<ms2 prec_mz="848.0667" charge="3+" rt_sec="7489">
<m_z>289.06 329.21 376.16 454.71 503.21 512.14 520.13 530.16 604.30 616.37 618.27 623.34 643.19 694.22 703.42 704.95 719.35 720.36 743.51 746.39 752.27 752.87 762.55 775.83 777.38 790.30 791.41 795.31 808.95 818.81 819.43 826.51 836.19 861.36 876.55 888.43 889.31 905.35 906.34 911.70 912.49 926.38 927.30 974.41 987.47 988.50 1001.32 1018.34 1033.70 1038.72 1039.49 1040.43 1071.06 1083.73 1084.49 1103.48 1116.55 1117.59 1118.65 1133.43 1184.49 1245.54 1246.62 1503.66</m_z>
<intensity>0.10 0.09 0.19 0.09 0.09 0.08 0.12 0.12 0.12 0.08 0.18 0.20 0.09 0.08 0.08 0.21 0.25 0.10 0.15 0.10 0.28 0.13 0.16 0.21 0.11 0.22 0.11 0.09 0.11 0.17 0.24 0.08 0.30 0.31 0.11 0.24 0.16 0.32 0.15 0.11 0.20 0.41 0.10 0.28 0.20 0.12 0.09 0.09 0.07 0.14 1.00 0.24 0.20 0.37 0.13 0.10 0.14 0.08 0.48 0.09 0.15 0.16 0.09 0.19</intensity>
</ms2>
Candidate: (+229.16)-VWTSGQVEEYDLDADDINSR picked at isotope +1
Chance of being right: 55%
Runners-up: (+229.16)-VWTSGQ(+0.98)VEEYDLDADDINSR (prob. 30%); another sequence or form (prob. 15%)
Deamidation and a 13C precursor both add about 1 Da.
Protein: Aquaporin-1 (AQP1, P29972); Protein positions: 244-263
What each peak is, taking the likeliest candidate:
- y3, 376.16
- y5, 604.30
- y6, 719.35
- y7, 790.30
- y8, 905.35
- y10, 1133.43
- b1, 329.21
- b3, 616.37
- b4, 703.42
- b6, 888.43
- b7, 987.47
- b8, 1116.55
- b9, 1245.54
- b11++, 762.55
- b13++, 876.55
- b17++, 1083.73
- b19++, 1184.49
- y6 iso1, 720.36
- y7 iso1, 791.41
- b6 iso1, 889.31
- y8 iso1, 906.34
- b7 iso1, 988.50
- b8 iso1, 1117.59
- b9 iso1, 1246.62

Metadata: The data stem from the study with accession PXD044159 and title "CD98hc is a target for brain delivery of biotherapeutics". The specimen is from Homo sapiens. Protein digestion was performed with trypsin. Instrument used: Orbitrap Fusion. Fragmentation used: CID. Fragment tolerance: 0.5 m/z.